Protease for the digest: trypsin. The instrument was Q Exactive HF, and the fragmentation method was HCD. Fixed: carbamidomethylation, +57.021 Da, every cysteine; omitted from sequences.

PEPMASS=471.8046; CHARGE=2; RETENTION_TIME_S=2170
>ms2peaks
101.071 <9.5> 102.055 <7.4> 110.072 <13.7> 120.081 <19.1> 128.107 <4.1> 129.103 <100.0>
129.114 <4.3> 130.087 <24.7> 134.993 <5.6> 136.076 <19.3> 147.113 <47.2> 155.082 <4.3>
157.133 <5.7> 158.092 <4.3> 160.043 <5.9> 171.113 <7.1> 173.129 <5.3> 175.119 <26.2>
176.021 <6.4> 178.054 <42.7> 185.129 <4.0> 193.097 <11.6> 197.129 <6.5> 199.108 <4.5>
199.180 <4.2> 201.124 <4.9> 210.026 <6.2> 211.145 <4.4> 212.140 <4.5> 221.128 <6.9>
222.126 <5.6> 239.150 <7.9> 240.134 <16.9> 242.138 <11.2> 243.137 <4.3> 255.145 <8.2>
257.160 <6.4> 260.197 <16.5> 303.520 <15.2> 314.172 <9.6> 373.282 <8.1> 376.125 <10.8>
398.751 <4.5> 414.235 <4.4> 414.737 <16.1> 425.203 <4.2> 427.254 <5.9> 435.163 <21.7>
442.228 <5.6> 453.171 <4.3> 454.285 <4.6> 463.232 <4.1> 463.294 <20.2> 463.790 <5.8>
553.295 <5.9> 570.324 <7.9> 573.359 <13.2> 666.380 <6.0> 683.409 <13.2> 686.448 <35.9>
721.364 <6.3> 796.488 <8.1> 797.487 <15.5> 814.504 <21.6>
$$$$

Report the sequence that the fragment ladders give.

Precursor m/z = 471.8046, charge = 2+, neutral mass = 941.595 Da.

From the C-terminus, the y series, with water plus one proton (19.018) as its origin:
y1 147.113: +128.095 = K
y2 260.197: +113.084 = L/I
y3 373.282: +113.085 = L/I
y5 573.359: +200.077 = a gap, perhaps A + E
y6 686.448: +113.089 = L/I
y7 814.504: +128.056 = Q
MH+ - last y ion: 128.10 = K

b ladder as read from the N-terminus, with a proton (1.007) as the base:
b2 257.160: +256.153 = a gap, perhaps K + Q
b? 570.324: +313.164 = an unresolved gap
b? 683.409: +113.085 = L/I
b? 796.488: +113.079 = L/I
From the last b ion to the whole peptide (MH+ - H2O): 128.10 = K

Result: KQL[gap 200.077]LLK, incomplete where a mass is shown. L is written for L/I.

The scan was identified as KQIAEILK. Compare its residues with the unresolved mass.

200.077 Da is AE, whose residues add up to 200.080.
Calculated mass 941.591 Da; observed 941.595 Da.

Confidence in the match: high
Assigned peaks: imm. Q (101.071); imm. E (102.055); y_1-H2O (129.103); y_1-NH3 (130.087); y_1 (147.113); b_4-H2O++ (212.140); b_2-H2O (239.150); b_2-NH3 (240.134); b_2 (257.160); y_2 (260.197); IAE internal (314.172); y_3 (373.282); b_7++ (398.751); IAEI internal (427.254); QIAE internal (442.228); prec-NH3++ (463.294); b_5-NH3 (553.295); b_5 (570.324); y_5 (573.359); b_6-NH3 (666.380); b_6 (683.409); y_6 (686.448); b_7 (796.488); y_7-NH3 (797.487); y_7 (814.504)